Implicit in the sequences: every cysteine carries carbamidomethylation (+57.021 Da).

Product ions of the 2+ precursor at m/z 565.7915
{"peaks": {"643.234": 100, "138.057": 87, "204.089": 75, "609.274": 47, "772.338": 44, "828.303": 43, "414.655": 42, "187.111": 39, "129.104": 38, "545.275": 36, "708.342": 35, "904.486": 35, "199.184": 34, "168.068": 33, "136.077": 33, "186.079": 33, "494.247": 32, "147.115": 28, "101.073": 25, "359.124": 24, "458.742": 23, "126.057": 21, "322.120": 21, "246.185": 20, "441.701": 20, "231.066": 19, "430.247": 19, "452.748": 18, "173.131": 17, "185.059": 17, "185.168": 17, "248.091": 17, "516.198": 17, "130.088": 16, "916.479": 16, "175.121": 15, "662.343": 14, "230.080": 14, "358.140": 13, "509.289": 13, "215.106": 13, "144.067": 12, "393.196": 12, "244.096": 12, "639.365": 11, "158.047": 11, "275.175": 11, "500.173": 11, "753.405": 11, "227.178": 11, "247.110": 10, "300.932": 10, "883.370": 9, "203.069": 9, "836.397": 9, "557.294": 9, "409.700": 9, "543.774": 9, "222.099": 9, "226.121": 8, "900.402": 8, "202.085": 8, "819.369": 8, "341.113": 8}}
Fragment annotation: 187.111 a2; 129.104 y1-H2O; 136.077 Y immonium; 147.115 y1; 101.073 Q immonium; 458.742 y8²⁺; 130.088 y1-NH3; 916.479 y8; 215.106 b2; 639.365 y6; 275.175 y3; 753.405 y7
Best hit: DVYNHQVGAK, probability 90%
Mods: none | Molecular formula: C49H75N15O16 | Theoretical neutral mass: 1129.5516 Da | Precursor mass error: +14.9 ppm | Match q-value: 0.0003 | Order not fixed by the main ion series: D1-V2, H5-V7, G8-A9

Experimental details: Recorded for this sample: material: bacterial cells; medium: meat simulation medium; time: exponential growth phase. The digesting enzyme was trypsin. Fragmentation: HCD; instrument: Q Exactive HF-X.